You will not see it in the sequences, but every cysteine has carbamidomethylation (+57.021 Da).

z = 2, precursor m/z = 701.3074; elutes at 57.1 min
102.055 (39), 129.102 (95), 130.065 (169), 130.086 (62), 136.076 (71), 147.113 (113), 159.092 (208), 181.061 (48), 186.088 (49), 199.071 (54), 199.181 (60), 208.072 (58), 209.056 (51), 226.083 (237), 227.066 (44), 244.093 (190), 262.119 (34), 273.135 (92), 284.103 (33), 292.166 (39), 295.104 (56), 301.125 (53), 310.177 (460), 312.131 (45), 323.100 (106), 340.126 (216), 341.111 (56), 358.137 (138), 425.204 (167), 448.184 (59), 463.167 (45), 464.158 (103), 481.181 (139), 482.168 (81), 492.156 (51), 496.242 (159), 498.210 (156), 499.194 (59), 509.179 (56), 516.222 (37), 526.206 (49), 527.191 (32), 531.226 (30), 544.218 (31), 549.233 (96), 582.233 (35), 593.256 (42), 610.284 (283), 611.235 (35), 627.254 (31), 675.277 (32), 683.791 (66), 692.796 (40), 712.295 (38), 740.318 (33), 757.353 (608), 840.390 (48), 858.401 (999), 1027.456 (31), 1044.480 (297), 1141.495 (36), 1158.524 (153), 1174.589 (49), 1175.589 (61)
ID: ENNWTFNADYK
Probability correct: 0.99
Modified residues: none; Precursor mass error: +0.4 ppm; Intensity explained: 72%; From protein: Outer envelope pore protein 21, chloroplastic (OEP21, Q9SM57); Location: 158-168; Taxon: Pisum sativum; Order taken from the database: E1-N2
Marked peaks: [(102.055, "a1"), (129.102, "y1-H2O"), (130.086, "y1-NH3"), (136.076, "immonium Y"), (147.113, "y1"), (159.092, "immonium W"), (186.088, "int(NA)"), (226.083, "b2-H2O"), (227.066, "b2-NH3"), (244.093, "b2"), (262.119, "int(FN)"), (292.166, "y2-H2O"), (310.177, "y2"), (340.126, "b3-H2O"), (341.111, "b3-NH3"), (358.137, "b3"), (425.204, "y3"), (448.184, "int(FNAD)"), (496.242, "y4"), (516.222, "a4"), (526.206, "b4-H2O"), (527.191, "b4-NH3"), (544.218, "b4"), (593.256, "y5-NH3"), (610.284, "y5"), (627.254, "b5-H2O"), (692.796, "prec-NH3 2+"), (757.353, "y6"), (840.390, "y7-H2O"), (858.401, "y7"), (1027.456, "y8-NH3"), (1044.480, "y8"), (1141.495, "y9-NH3"), (1158.524, "y9")]

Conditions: This one is from Lathyrus oleraceus. The sample: material: chloroplast membrane fraction; extract: sucrose gradient membrane fraction, in-gel tryptic digest. The peptides come from proteins digested with trypsin. Instrument used: Orbitrap Eclipse.